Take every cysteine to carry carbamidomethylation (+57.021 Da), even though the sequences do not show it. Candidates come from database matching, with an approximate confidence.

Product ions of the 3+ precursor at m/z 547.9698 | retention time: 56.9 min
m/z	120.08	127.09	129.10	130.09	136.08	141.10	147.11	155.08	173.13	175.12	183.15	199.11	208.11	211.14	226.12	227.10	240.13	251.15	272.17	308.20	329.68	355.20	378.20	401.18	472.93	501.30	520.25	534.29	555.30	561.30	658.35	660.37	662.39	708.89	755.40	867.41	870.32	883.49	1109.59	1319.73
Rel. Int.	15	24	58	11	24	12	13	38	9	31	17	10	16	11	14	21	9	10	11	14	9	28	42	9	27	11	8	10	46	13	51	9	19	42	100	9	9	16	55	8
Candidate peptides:
1. GPAPPLPEKPPSVAER (confident, 99%)
Precursor error: -0.6 ppm | Explained intensity: 76% | Bond coverage: 9 of 15 | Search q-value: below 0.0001 | Species: Mytilus edulis | Observed mass: 1640.888 Da | Residues whose order the peaks leave open: G1-P2, P5-L6, P7-E8, S12-E15
Assignments: 127.09 is a_2, 155.08 is b_2, 175.12 is y_1, 183.15 is internal-PL-CO, 199.11 is internal-PE-CO, 208.11 is b_3-H2O, 211.14 is internal-PL, 226.12 is b_3, 227.10 is internal-PE, 308.20 is internal-PPL, 329.68 is y_6++, 355.20 is internal-PEK, 378.20 is y_7++, 472.93 is y_13+++, 534.29 is internal-PPLPE, 555.30 is y_10++, 561.30 is y_5, 658.35 is y_6, 660.37 is y_12++, 662.39 is internal-PPLPEK, 708.89 is y_13++, 755.40 is y_7, 883.49 is y_8, 1109.59 is y_10, 1319.73 is y_12

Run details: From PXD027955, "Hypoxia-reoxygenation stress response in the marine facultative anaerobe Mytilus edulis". The biological source of the sample is Mytilus edulis. Sample conditions: material: digestive gland mitochondria; extract: phosphoprotein enrichment; treatment: hypoxia-reoxygenation (10 min anoxia, 15 min reoxygenation). Digestion protease: trypsin. MS used: Q Exactive.